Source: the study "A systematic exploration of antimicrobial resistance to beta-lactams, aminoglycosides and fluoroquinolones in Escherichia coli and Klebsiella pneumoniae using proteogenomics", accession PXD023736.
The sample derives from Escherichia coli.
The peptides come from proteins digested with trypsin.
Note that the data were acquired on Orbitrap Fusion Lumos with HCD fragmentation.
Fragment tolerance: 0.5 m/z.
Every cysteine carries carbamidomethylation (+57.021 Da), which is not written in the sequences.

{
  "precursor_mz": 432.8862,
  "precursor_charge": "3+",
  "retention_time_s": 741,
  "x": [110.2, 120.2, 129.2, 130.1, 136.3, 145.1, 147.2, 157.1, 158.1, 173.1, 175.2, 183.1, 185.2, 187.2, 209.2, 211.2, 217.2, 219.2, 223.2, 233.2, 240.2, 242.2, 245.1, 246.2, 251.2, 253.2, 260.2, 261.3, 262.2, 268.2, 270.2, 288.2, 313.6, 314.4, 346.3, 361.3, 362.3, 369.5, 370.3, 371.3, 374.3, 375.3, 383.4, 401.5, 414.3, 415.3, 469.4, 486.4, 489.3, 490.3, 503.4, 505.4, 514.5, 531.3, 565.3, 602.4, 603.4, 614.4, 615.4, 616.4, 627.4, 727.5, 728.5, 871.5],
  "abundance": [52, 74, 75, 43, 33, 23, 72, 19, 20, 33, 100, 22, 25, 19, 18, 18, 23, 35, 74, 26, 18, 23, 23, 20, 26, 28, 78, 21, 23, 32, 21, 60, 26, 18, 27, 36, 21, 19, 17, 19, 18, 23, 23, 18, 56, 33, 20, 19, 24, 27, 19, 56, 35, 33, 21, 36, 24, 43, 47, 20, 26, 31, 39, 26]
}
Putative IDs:
1. AGTEVAAAHAGWR	0.90
Molecular formula: C56H85N19O17
Mass error: -0.2 ppm
Bonds covered: 4 of 12
Protein match: Purine nucleoside phosphorylase YfiH (yfiH, P33644)
Residues: 116-128
Organism: Escherichia coli
Measured neutral mass: 1295.637 Da
Peak labels:
110.2  immonium H
129.2  b2
157.1  y1-H2O
158.1  y1-NH3
175.2  y1
361.3  y2
489.3  y4